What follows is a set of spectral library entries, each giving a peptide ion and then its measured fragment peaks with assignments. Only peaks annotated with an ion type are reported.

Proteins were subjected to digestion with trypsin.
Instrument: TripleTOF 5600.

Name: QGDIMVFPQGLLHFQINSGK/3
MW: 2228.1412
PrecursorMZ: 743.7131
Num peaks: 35
226.119 8 int PQ
228.132 7 int IN
231.116 7 int MV
245.130 9 int IM
283.105 12 b3-H2O
284.087 13 b3-NH3
291.164 13 y3
301.115 25 b3
396.223 9 int PQGL
397.172 56 b4-NH3
405.203 10 y4
414.205 15 b4
518.298 8 y5
528.214 43 b5-NH3
545.239 7 b5
626.295 13 b6-H2O
627.279 13 b6-NH3
644.305 8 b6
646.362 9 y6
773.370 7 b7-H2O
774.356 8 b7-NH3
791.374 6 b7
793.438 63 y14^2+
842.945 12 y15^2+
930.484 30 y8
965.036 7 y17^2+
1043.559 19 y9
1051.066 7 y19^2+
1213.670 15 y11
1421.730 7 y13-NH3
1438.774 100 y13
1684.925 52 y15
1815.954 38 y16
1929.008 12 y17
2044.068 11 y18
Conf.: 0.90

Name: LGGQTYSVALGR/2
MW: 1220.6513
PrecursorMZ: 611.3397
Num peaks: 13
171.113 18 b2
258.146 9 int SVA
356.192 26 b4
416.258 22 y4
515.328 34 y5
602.359 100 y6
602.823 13 precursor-NH3^2+
765.417 59 y7
866.469 56 y8
972.512 15 b10-H2O
990.519 16 b10
1051.549 31 y10
1108.557 41 y11
Conf.: 0.90

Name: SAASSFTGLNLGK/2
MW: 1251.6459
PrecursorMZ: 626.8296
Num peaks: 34
120.080 4 imm(F)
131.080 18 a2
147.113 3 y1
159.074 39 b2
204.132 13 y2
212.106 3 b3-H2O
230.113 32 b3
285.153 4 int GLN
289.149 3 a4
299.130 9 b4-H2O
317.143 14 b4
317.217 13 y3
386.163 10 b5-H2O
386.202 4 int TGLN
393.174 3 int ASSF
404.178 5 b5
414.233 6 y4-NH3
431.261 22 y4
544.349 7 y5
551.240 4 b6
601.364 47 y6
634.280 4 b7-H2O
684.396 4 y7-H2O
691.300 3 b8-H2O
702.412 72 y7
822.398 4 b9
831.480 4 y8-H2O
849.492 54 y8
918.503 10 y9-H2O
936.509 77 y9
1023.544 100 y10
1076.578 4 y11-H2O
1094.584 48 y11
1252.648 16 precursor
Conf.: 0.99